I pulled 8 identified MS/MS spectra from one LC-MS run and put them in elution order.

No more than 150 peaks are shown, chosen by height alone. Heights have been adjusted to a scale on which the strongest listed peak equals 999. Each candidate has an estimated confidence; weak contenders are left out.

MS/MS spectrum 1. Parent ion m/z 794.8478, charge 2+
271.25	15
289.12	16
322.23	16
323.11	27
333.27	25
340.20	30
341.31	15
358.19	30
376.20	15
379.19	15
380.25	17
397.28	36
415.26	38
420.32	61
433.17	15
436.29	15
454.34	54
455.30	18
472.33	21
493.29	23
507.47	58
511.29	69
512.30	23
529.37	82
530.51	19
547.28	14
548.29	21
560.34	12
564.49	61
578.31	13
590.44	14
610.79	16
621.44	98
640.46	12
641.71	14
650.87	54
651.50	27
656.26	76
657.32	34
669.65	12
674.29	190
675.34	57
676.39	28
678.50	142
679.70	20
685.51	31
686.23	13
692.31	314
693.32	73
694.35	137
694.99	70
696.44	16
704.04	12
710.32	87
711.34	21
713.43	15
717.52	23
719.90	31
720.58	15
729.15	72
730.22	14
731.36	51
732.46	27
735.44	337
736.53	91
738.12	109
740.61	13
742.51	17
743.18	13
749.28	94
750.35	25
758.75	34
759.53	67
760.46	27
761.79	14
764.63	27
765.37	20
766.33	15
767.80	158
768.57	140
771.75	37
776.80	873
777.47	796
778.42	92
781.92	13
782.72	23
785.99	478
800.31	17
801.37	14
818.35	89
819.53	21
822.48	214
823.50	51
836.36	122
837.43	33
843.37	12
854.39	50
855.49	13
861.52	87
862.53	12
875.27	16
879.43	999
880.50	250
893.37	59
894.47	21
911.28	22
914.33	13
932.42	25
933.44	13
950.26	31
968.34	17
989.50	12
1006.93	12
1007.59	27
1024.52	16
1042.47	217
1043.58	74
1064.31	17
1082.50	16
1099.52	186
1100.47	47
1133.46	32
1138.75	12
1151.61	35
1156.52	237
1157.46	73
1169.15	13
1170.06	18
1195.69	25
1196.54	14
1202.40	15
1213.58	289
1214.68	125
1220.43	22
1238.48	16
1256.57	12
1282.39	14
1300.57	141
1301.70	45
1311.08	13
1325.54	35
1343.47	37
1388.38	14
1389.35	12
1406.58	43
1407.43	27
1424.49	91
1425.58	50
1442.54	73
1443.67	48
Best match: GGSSSGGGYGSGGGGSSSVK
Match confidence: 99%
Molecular formula: C61H97N21O29
Organism: Homo sapiens
Peak identities: y3 333.27 | b5-H2O 358.19 | b6-H2O 415.26 | y4 420.32 | b7-H2O 472.33 | b8-H2O 529.37 | b8-H2O M+1 530.51 | y7 621.44 | y16++ 650.87 | y8 678.50 | b9-H2O 692.31 | y17++ 694.35 | b9 710.32 | b9 M+1 711.34 | y9 735.44 | y9 M+1 736.53 | y18++ 738.12 | b10-H2O 749.28 | b10-H2O M+1 750.35 | parent-H2O++ 785.99 | y10 822.48 | y10 M+1 823.50 | b11-H2O 836.36 | b11-H2O M+1 837.43 | b11 854.39 | b11 M+1 855.49 | y11-H2O 861.52 | y11-H2O M+1 862.53 | y11 879.43 | y11 M+1 880.50 | b12-H2O 893.37 | b12-H2O M+1 894.47 | b12 911.28 | y12 1042.47 | y12 M+1 1043.58 | y13 1099.52 | y13 M+1 1100.47 | y14 1156.52 | y14 M+1 1157.46 | y15 1213.58 | y15 M+1 1214.68 | y16 1300.57 | y16 M+1 1301.70 | b18-H2O 1325.54 | b18 1343.47 | b19 1442.54 | b19 M+1 1443.67

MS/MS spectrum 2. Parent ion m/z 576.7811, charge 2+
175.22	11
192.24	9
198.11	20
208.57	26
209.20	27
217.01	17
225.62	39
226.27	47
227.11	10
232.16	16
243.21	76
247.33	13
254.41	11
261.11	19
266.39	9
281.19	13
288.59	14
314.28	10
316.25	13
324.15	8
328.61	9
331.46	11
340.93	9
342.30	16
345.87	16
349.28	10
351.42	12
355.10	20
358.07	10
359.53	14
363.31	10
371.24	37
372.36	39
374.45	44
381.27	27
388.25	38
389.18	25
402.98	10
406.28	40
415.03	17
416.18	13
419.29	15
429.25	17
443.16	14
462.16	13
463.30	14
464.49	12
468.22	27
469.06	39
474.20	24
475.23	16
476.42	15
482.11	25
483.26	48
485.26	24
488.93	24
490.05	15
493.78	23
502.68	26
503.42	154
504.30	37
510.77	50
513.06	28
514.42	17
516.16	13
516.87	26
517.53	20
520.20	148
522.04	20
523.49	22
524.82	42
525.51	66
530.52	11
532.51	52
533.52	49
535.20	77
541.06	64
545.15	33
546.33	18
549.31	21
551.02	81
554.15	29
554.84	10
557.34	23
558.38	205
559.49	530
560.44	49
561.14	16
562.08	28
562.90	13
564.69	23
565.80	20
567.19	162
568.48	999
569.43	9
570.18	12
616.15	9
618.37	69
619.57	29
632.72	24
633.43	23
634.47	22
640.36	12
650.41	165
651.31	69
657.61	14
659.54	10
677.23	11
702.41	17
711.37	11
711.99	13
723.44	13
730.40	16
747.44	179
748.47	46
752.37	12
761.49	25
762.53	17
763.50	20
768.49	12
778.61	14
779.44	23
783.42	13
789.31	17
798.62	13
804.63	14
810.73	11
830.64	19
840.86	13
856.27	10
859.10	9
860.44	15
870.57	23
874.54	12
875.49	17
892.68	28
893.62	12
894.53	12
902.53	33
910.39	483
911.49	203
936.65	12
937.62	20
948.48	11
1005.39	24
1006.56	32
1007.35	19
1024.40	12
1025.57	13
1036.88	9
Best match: NKYEDEINK
Match confidence: 99%
Molecular formula: C49H77N13O19
Peak identities: b2-NH3 226.27 | b3-H2O 388.25 | b3 406.28 | y4-H2O 485.26 | y4 503.42 | y4 M+1 504.30 | y8++ 520.20 | b4 535.20 | y5 618.37 | b5 650.41 | b5 M+1 651.31 | y6 747.44 | y6 M+1 748.47 | b6-H2O 761.49 | b6 779.44 | y7 910.39 | y7 M+1 911.49 | b8 1006.56

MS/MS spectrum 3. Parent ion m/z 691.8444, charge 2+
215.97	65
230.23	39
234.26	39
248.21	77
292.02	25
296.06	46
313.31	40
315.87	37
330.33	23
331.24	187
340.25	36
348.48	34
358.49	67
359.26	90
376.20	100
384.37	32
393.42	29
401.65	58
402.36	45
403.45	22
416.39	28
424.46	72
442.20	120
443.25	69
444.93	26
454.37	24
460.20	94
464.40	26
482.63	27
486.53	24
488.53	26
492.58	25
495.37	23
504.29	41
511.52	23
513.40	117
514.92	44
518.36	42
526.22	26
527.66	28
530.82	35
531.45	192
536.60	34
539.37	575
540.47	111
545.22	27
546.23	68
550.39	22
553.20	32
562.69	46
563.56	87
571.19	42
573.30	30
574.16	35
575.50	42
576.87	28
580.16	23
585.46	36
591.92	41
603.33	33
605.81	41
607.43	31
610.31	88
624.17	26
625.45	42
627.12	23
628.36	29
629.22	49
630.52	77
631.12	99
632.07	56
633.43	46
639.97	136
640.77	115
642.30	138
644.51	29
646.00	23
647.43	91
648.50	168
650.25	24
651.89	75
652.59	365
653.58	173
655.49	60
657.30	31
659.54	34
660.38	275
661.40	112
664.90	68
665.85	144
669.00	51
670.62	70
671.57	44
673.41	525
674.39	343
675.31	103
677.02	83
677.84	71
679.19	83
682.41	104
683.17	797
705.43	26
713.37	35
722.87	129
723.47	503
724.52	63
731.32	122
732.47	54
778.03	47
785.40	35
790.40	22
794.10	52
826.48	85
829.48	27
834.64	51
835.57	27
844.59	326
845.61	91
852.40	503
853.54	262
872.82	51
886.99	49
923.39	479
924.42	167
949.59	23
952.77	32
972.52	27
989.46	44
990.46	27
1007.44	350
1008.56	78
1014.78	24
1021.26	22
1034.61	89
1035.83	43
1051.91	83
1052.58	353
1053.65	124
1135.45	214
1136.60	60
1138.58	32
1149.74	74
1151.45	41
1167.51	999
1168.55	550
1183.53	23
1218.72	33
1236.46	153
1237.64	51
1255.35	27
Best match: SKDEAEALYQTK
Match confidence: 99%
Molecular formula: C59H95N15O23
Peak identities: y2 248.21 | b3 331.24 | y3-NH3 359.26 | y3 376.20 | b4-H2O 442.20 | b4 460.20 | b5-H2O 513.40 | b5 531.45 | y4 539.37 | y4 M+1 540.47 | b6-H2O 642.30 | y11++ 648.50 | y5 652.59 | y5 M+1 653.58 | b6 660.38 | b6 M+1 661.40 | parent-H2O++ 683.17 | y6-H2O 705.43 | b7-H2O 713.37 | y6 723.47 | y6 M+1 724.52 | b7 731.32 | b7 M+1 732.47 | b8-H2O 826.48 | b8 844.59 | b8 M+1 845.61 | y7 852.40 | y7 M+1 853.54 | y8 923.39 | y8 M+1 924.42 | b9 1007.44 | b9 M+1 1008.56 | y9-H2O 1034.61 | y9 1052.58 | y9 M+1 1053.65 | b10 1135.45 | b10 M+1 1136.60 | y10 1167.51 | y10 M+1 1168.55 | b11-H2O 1218.72 | b11 1236.46 | b11 M+1 1237.64

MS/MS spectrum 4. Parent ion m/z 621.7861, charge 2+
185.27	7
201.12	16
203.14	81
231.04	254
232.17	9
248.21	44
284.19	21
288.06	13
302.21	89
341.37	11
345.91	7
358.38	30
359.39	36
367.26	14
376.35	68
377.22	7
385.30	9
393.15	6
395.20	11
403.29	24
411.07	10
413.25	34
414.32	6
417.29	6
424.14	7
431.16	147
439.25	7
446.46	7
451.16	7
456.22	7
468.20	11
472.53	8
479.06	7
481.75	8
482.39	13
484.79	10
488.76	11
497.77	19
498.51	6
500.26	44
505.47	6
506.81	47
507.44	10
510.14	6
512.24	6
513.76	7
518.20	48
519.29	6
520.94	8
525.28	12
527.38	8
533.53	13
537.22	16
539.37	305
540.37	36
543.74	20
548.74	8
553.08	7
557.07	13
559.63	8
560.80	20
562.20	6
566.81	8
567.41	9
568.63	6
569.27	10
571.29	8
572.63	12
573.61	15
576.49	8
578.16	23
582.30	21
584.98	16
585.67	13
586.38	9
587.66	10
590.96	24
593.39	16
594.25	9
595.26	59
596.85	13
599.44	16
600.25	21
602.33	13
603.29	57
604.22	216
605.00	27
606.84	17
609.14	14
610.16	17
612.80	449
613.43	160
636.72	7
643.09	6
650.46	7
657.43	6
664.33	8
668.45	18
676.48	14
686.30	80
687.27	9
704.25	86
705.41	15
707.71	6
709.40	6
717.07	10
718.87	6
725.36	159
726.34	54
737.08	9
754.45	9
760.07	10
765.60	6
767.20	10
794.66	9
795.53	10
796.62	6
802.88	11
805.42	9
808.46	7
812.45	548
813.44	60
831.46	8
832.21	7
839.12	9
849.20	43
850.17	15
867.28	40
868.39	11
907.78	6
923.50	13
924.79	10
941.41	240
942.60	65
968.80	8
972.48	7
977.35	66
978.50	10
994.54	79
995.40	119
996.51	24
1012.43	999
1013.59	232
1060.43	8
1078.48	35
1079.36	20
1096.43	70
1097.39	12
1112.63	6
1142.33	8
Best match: TEAESWYQTK
Match confidence: 99%
Molecular formula: C55H79N13O20
Organism: Homo sapiens
Peak identities: a2 203.14 | b2 231.04 | y2 248.21 | b3-H2O 284.19 | b3 302.21 | y3 376.35 | y3 M+1 377.22 | a4 403.29 | b4-H2O 413.25 | b4-H2O M+1 414.32 | b4 431.16 | b5-H2O 500.26 | y8++ 506.81 | b5 518.20 | b5 M+1 519.29 | y4 539.37 | y4 M+1 540.37 | parent-H2O++ 612.80 | b6-H2O 686.30 | b6-H2O M+1 687.27 | b6 704.25 | b6 M+1 705.41 | y5 725.36 | y5 M+1 726.34 | y6 812.45 | y6 M+1 813.44 | b7 867.28 | b7 M+1 868.39 | y7 941.41 | y7 M+1 942.60 | b8-H2O 977.35 | b8-H2O M+1 978.50 | y8-H2O 994.54 | b8 995.40 | b8 M+1 996.51 | y8 1012.43 | y8 M+1 1013.59 | b9-H2O 1078.48 | b9-H2O M+1 1079.36 | b9 1096.43 | b9 M+1 1097.39

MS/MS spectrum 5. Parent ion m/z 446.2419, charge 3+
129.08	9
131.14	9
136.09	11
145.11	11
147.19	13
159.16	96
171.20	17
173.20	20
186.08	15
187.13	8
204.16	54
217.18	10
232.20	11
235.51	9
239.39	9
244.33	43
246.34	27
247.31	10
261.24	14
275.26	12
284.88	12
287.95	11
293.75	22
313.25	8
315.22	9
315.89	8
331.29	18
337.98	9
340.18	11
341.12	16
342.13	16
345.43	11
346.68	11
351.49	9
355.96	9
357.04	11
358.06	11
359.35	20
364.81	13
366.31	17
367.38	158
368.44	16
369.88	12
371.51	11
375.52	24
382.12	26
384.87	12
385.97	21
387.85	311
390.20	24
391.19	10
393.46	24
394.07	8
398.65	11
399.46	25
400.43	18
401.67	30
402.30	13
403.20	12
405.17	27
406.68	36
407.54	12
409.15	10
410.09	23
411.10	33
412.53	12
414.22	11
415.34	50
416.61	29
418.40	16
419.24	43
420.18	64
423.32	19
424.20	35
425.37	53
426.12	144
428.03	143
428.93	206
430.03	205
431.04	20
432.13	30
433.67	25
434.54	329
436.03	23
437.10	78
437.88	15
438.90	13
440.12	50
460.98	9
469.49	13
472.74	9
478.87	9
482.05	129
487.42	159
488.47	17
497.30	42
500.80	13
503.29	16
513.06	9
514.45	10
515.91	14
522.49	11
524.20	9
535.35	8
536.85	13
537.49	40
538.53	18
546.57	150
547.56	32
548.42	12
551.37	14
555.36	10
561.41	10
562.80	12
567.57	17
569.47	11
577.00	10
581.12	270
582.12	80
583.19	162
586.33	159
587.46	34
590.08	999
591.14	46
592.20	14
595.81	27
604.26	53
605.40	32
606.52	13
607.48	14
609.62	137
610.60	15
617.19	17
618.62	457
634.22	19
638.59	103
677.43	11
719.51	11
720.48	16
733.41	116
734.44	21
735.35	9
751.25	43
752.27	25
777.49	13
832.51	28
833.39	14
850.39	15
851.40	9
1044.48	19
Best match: TGSENDFVVLKK
Match confidence: 95%
Molecular formula: C59H97N15O20
Peak identities: b2 159.16 | y6++ or b7-H2O++ 367.38 | b8++ 426.12 | y8++ 482.05 | y4 487.42 | y4 M+1 488.47 | y9++ 546.57 | y10-H2O++ or y10-NH3++ 581.12 | y5 586.33 | y5 M+1 587.46 | y10++ 590.08 | b11++ 595.81 | b6 604.26 | y11-H2O++ or y11-NH3++ 609.62 | y11++ 618.62 | y6 733.41 | y6 M+1 734.44 | b7 751.25 | b7 M+1 752.27

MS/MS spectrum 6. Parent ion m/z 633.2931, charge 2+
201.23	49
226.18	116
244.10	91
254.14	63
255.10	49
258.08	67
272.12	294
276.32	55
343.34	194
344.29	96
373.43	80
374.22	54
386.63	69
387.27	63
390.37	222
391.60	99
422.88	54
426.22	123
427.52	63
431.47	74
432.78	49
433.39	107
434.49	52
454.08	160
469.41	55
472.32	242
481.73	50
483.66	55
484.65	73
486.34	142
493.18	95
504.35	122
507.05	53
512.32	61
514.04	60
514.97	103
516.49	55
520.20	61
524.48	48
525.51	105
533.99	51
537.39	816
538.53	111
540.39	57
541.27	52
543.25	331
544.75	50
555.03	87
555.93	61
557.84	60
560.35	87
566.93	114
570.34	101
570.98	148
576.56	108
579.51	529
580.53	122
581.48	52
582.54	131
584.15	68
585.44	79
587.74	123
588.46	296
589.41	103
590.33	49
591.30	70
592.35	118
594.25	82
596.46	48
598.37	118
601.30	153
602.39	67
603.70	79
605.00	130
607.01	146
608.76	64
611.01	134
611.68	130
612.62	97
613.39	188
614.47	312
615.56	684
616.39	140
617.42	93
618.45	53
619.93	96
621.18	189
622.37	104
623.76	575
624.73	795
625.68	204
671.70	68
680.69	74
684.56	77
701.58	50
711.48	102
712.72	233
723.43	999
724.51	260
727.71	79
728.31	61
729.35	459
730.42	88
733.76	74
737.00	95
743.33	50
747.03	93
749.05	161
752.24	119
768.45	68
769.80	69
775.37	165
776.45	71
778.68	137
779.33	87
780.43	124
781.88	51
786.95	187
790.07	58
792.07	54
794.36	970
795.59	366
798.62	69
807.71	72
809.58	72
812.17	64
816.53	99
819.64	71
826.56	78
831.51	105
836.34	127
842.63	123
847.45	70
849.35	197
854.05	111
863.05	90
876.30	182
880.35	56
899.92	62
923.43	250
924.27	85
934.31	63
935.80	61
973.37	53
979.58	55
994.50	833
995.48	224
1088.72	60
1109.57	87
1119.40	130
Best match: RDAEAWFNEK
Match confidence: 90%
Molecular formula: C56H80N16O18
Peak identities: a2 244.10 | b2-H2O 254.14 | b2 272.12 | y2 276.32 | b3 343.34 | y3 390.37 | b4 472.32 | y4 537.39 | y4 M+1 538.53 | b5 543.25 | parent-H2O++ 624.73 | y5 723.43 | y5 M+1 724.51 | b6 729.35 | b6 M+1 730.42 | y6 794.36 | b7 876.30 | y7 923.43 | y7 M+1 924.27 | b8-NH3 973.37 | y8 994.50 | y8 M+1 995.48 | y9 1109.57 | b9 1119.40

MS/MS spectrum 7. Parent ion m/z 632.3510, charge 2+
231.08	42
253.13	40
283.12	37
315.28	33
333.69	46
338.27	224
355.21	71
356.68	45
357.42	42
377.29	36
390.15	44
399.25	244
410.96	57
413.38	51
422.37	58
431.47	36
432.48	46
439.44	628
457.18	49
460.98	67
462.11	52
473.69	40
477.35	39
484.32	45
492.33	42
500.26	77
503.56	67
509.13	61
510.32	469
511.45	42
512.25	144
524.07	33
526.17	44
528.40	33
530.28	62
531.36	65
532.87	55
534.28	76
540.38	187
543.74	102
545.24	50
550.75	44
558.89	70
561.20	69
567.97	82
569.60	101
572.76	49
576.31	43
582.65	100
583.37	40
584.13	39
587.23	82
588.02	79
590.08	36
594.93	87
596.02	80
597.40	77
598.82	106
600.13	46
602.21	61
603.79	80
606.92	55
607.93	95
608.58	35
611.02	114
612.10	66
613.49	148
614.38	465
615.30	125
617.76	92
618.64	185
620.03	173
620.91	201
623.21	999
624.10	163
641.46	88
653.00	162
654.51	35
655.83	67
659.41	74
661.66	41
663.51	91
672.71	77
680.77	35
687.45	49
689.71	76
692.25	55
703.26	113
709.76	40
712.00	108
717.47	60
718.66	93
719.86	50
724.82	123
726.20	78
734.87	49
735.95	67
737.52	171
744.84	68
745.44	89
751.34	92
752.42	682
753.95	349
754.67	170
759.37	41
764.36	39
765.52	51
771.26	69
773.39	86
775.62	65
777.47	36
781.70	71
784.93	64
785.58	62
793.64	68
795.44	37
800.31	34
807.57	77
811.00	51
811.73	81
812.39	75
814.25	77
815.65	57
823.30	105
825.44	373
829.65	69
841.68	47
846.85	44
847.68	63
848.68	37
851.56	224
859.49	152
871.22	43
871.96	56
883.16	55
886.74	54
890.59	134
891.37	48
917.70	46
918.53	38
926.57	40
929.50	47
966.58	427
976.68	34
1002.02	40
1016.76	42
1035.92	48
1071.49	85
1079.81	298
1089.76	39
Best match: LALDVEIATYR
Match confidence: 99%
Molecular formula: C57H94N14O18
Peak identities: y2 338.27 | b4 413.38 | y3 439.44 | y4 510.32 | y4 M+1 511.45 | b5 512.25 | y9++ 540.38 | b6 641.46 | y6 752.42 | b7 754.67 | b8-H2O 807.57 | b8 825.44 | y7 851.56 | b9 926.57 | y8 966.58 | b10-H2O 1071.49 | y9 1079.81 | b10 1089.76

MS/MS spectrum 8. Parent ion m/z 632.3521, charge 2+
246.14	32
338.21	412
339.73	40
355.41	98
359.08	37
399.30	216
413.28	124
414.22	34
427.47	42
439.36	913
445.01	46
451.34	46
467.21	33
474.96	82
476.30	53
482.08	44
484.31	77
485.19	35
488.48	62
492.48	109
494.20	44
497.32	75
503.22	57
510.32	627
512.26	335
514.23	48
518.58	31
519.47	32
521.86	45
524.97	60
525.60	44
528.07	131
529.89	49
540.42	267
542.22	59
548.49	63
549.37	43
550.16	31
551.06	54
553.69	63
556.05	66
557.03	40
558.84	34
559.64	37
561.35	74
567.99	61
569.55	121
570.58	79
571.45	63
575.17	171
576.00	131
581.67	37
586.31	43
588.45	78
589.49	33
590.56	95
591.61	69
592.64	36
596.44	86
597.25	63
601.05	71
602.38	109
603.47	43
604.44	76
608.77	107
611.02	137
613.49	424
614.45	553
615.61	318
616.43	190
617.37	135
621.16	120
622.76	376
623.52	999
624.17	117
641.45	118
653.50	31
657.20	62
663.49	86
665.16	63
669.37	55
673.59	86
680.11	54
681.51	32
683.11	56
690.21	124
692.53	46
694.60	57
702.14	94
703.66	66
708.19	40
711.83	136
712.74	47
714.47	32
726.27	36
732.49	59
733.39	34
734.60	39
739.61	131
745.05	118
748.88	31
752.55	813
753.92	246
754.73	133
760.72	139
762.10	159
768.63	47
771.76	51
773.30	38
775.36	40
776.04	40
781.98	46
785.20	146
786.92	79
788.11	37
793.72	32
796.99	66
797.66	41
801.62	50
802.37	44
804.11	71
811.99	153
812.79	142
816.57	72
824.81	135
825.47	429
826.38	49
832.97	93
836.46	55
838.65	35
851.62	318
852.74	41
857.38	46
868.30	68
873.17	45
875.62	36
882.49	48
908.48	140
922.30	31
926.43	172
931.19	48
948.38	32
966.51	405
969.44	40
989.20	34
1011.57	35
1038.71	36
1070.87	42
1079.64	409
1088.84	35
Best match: LALDVEIATYR
Match confidence: 99%
Molecular formula: C57H94N14O18
Peak identities: y2 338.21 | b4 413.28 | b4 M+1 414.22 | y3 439.36 | y4 510.32 | b5 512.26 | y9++ 540.42 | b6 641.45 | y6 752.55 | b8 825.47 | b8 M+1 826.38 | y7 851.62 | y7 M+1 852.74 | b9-H2O 908.48 | b9 926.43 | y8 966.51 | y9 1079.64

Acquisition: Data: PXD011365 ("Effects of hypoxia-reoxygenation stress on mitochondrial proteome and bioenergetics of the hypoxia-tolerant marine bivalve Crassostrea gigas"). The biological source of the sample is Magallana gigas. The sample: material: gill mitochondria. Protein cleavage by trypsin. The fragments were produced by CID. Low-resolution MS/MS; allow 0.5 m/z on fragment masses.